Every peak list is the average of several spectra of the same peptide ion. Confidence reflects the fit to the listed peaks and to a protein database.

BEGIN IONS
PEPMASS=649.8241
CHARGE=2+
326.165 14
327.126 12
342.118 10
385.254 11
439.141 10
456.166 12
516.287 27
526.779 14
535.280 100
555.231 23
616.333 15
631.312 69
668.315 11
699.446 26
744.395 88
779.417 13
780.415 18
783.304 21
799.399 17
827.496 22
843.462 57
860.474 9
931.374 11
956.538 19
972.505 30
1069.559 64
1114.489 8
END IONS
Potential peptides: {"NDPEVIDMLPR": 0.99}
Mods: none
Theoretical neutral mass: 1297.6336 Da
Matched intensity: 74%
Residues whose order the peaks leave open: N1-D2, L9-R11
Identified fragments:
m/z 535.280: y9 2+
m/z 744.395: y6
m/z 631.312: y5
m/z 1069.559: y9
m/z 843.462: y7
m/z 972.505: y8
m/z 516.287: y4
m/z 555.231: b5
m/z 326.165: internal PEV
m/z 327.126: b3
m/z 456.166: b4
m/z 668.315: b6
m/z 385.254: y3
m/z 439.141: b4-NH3
m/z 342.118: internal DPE

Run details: Species of origin: Zea mays. Peptides were fragmented with CID.